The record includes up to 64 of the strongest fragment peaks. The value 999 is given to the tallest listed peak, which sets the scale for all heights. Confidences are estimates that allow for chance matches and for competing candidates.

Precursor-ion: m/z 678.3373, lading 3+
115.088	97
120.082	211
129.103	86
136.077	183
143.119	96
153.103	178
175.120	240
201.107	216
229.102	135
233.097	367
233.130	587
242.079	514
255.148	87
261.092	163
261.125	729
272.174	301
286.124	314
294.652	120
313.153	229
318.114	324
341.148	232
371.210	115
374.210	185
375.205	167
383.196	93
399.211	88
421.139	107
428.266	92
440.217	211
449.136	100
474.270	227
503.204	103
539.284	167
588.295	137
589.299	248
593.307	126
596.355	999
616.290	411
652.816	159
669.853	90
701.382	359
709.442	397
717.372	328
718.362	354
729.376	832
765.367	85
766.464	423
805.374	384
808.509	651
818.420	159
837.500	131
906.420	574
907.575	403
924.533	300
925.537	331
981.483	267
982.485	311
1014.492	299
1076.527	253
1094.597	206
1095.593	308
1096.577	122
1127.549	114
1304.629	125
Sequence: ARDC[+57.0215]LIPMGITSEN[+0.9840]VAER [0.99]
Precursor mass error: +9.0 ppm
Backbone bonds with an ion: 12 of 17
Protein: 3-ketoacyl-CoA thiolase, peroxisomal (ACAA1, P09110)
Residues: 174-191
Measured neutral mass: 2031.990 Da
Order not shown by the fragments: R2-C4, P7-M8, S12-E13, A16-E17
Peak annotations: {"b6": 729.376, "y8": 906.420, "b5": 616.290, "y7": 805.374, "a6": 701.382, "internal PMG": 286.124, "b9": 1014.492, "y17++": 981.483, "y10": 1076.527, "y5": 589.299, "y1": 175.120, "y4": 474.270, "y3": 375.205, "y12++": 652.816, "a5": 588.295, "y12": 1304.629, "b4": 503.204, "internal IPMG": 399.211}

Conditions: The material is from Homo sapiens. Recorded for this sample: method: Q Exactive, LC-MS/MS. Proteins were proteolysed with trypsin. Fragmentation by HCD.